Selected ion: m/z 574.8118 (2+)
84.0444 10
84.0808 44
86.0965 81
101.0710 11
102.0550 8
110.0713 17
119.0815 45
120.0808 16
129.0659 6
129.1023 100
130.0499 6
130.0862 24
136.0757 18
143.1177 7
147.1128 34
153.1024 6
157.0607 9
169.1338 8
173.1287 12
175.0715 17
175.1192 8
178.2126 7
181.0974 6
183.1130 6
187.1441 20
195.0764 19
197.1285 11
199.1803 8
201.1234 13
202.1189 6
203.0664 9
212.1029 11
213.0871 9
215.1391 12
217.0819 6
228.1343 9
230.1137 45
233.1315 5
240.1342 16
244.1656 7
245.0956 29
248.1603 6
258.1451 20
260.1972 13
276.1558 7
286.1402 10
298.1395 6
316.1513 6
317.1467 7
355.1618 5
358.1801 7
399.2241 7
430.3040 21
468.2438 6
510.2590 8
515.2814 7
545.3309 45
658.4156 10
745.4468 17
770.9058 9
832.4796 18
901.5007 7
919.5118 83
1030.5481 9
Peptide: TQSSSIN[Deamidated]GILK [0.99]
Modified residues: deamidation on N7; Monoisotopic mass: 1147.6085 Da; Error: +0.5 ppm; Intensity explained: 65%; Bonds covered: 8 of 10
Fragment ions: 84.04 -> imm. Q-NH3; 84.08 -> imm. K-NH3; 86.10 -> imm. L/I; 101.07 -> imm. Q; 129.10 -> y1-H2O+; 130.09 -> y1-NH3+; 147.11 -> y1+; 157.06 -> int. SS-H2O; 173.13 -> int. SI-CO; 175.07 -> int. SS; 183.11 -> int. SI-H2O; 201.12 -> int. SI; 202.12 -> a2+; 212.10 -> b2-H2O+; 213.09 -> b2-NH3+; 230.11 -> b2+; 260.20 -> y2+; 286.14 -> int. IN[Deamidated]G; 298.14 -> int. SIN[Deamidated]-H2O; 316.15 -> int. SIN[Deamidated]; 317.15 -> b3+; 399.22 -> int. IN[Deamidated]GI; 430.30 -> y4+; 515.28 -> y10-H2O++; 545.33 -> y5+; 658.42 -> y6+; 745.45 -> y7+; 832.48 -> y8+; 901.50 -> y9-H2O+; 919.51 -> y9+; 1030.55 -> y10-NH3+

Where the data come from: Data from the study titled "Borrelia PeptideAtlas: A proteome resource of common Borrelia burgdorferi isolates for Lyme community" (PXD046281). The analysed material came from Borreliella burgdorferi. Conditions of this sample: run type: fraction series; strain: B31-5A4; extract: total proteome, high pH reversed-phase fractionation; fraction: fraction 11.